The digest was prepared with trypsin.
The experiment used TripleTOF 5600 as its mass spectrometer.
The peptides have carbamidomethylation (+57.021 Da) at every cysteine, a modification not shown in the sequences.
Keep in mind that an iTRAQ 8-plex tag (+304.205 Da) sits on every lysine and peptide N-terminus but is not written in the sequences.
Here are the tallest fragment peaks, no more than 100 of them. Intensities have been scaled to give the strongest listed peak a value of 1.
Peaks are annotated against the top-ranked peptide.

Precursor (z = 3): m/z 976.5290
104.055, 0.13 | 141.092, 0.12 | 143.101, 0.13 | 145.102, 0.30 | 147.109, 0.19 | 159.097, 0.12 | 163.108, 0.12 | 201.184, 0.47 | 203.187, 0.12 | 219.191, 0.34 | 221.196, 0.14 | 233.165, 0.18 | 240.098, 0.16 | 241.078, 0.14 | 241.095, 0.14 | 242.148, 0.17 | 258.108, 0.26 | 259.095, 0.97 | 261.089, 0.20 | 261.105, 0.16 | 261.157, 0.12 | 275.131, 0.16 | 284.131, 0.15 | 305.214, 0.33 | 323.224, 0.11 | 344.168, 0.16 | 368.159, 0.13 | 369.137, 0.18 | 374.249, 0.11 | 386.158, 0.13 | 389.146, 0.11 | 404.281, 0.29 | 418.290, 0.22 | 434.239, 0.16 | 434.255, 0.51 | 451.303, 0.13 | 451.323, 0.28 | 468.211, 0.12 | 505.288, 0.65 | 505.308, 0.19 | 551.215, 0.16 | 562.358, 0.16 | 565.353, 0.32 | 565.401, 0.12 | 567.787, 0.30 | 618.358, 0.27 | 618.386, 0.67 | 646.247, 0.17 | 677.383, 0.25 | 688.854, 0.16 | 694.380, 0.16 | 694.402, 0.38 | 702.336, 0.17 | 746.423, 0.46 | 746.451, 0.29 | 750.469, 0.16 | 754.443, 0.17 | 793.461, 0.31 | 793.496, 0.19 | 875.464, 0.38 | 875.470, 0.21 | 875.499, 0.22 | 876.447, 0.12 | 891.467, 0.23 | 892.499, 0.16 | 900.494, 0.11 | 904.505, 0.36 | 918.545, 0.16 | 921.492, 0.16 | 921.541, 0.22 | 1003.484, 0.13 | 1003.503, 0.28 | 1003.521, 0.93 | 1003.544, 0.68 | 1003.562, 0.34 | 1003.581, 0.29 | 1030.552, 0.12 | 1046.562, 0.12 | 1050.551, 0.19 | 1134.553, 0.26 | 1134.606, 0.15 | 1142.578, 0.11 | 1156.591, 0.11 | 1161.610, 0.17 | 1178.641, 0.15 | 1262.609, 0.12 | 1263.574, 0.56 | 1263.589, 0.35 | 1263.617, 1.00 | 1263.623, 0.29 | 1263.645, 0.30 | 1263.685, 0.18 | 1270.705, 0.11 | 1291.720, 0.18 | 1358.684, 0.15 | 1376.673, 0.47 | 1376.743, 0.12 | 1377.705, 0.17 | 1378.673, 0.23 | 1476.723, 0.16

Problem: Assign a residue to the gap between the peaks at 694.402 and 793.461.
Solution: The observed gap, 99.059, agrees with the residue mass of valine (V), 99.068.

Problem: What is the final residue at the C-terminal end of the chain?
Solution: N, asparagine.

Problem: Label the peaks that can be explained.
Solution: {"y2+": 565.35, "y3+": 694.40, "y4+": 793.46, "y5+": 921.54, "y7+": 1178.64, "y8+": 1291.72, "b1+": 434.26, "b2+": 505.29, "b3+": 618.39, "b4+": 746.42, "b5+": 875.47, "b6+": 1003.54, "b8+": 1263.62, "y3-NH3+": 677.38, "y5-NH3+": 904.51, "y7-NH3+": 1161.61, "y9-NH3++": 694.38, "b9-H2O+": 1358.68, "internal EQM": 389.15, "M immonium": 104.06, "cleaved tag": 305.21}

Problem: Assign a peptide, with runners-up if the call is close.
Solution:
* EAIQEQMEIFLLQEQVEKN - 0.99